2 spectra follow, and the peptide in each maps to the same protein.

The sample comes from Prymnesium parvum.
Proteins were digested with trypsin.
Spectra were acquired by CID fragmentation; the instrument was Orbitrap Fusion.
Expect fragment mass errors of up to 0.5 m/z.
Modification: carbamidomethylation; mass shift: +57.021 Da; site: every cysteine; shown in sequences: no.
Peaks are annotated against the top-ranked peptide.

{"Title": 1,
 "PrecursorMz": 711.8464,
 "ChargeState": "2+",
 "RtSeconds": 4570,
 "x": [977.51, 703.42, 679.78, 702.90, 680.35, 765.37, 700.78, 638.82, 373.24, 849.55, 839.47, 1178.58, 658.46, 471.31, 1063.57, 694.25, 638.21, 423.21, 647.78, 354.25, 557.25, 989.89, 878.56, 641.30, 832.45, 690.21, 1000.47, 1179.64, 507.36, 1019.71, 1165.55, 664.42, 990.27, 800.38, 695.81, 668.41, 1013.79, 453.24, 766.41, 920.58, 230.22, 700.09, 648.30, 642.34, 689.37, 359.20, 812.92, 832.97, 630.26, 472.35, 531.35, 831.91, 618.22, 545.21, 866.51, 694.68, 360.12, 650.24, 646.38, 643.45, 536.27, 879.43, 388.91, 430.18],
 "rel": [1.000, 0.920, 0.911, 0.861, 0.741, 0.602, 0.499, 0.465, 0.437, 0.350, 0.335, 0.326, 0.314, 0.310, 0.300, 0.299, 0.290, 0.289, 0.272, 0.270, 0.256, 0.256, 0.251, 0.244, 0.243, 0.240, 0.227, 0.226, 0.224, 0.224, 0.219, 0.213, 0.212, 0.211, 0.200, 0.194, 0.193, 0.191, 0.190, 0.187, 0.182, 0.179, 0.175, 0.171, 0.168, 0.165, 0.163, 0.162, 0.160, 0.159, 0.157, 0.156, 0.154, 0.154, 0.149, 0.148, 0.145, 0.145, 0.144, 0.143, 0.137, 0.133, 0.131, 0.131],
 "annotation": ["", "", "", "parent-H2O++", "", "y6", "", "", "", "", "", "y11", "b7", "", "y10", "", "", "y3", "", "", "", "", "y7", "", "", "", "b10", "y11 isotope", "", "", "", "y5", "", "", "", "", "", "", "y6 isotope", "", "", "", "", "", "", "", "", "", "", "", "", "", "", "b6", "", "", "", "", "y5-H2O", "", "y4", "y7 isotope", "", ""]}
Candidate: FPDGGALTQIM(+15.99)EK (prob. 99%)

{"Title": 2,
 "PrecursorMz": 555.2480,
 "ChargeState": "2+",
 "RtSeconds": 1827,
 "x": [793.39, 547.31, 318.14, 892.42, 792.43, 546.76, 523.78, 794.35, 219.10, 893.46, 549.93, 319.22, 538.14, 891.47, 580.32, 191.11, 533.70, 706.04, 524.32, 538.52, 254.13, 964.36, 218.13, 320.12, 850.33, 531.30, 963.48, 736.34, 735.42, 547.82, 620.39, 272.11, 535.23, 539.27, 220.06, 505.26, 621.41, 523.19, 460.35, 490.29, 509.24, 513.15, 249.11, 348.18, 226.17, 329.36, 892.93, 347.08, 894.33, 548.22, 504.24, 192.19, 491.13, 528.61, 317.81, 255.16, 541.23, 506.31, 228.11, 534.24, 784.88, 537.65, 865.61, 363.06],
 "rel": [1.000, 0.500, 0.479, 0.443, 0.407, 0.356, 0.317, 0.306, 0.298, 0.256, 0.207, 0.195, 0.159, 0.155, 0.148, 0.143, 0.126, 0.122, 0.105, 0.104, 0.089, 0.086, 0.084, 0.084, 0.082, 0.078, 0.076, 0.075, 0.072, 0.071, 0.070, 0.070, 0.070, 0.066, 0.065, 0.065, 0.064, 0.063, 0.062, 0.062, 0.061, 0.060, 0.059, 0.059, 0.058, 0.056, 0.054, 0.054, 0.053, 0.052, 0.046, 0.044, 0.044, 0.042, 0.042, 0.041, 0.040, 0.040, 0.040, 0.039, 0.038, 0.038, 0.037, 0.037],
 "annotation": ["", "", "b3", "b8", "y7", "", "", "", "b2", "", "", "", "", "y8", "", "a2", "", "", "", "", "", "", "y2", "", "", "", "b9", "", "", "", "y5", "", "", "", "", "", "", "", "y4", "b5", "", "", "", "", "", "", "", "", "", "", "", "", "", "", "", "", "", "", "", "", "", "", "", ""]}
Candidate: M(+15.99)AVGDCIEAK (prob. 99%)

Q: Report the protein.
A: Nitrate reductase (AB1Y20_022761, A0AB34JHZ0).

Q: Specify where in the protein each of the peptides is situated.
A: FPDGGALTQIMEK (672-684), MAVGDCIEAK (685-694).

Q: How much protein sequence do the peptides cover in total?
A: Coverage 3% (23/848 residues).